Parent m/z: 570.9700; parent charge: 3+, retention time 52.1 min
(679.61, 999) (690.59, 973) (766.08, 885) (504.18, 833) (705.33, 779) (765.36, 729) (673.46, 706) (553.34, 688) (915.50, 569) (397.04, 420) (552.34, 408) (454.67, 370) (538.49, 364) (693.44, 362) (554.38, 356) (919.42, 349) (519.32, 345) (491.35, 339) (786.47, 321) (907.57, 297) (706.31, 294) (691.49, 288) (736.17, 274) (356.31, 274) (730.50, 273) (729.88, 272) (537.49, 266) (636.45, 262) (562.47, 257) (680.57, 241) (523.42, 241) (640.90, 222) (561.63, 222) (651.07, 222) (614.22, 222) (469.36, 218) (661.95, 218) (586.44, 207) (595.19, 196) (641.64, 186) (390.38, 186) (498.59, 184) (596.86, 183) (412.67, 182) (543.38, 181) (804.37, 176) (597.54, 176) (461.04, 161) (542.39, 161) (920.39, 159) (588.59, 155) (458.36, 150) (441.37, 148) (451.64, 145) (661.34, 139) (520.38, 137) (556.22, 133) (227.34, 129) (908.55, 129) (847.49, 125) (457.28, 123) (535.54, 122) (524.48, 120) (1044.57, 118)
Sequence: RGVPILGVDVWEHAY (prob. 0.99)
Elemental formula: C80H119N21O21 | Precursor mass error: -0.4 ppm | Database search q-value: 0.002 | Organism: Chlamydomonas reinhardtii | Cleavage: one end was not made by the enzyme | Order not shown by the fragments: R1-I5
Fragment assignments: {"b10^2+": 504.18, "y5": 705.33, "b14^2+": 765.36, "b8^2+": 397.04, "b9^2+": 454.67, "y9^2+": 538.49, "b7": 693.44, "y7": 919.42, "y4": 519.32, "b9": 907.57, "y5 M+1": 706.31, "b13^2+": 729.88, "b6": 636.45, "b5": 523.42, "b11^2+": 596.86, "y6": 804.37, "y7 M+1": 920.39, "b12^2+": 661.34, "y4 M+1": 520.38, "b9 M+1": 908.55}

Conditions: The sample was obtained from Chlamydomonas reinhardtii. Recorded for this sample: run type: fraction series; material: whole cells; fraction: 50. Digestion enzyme: trypsin. How were the ions fragmented? By CID. MS2 resolution: low (0.5 m/z tolerance).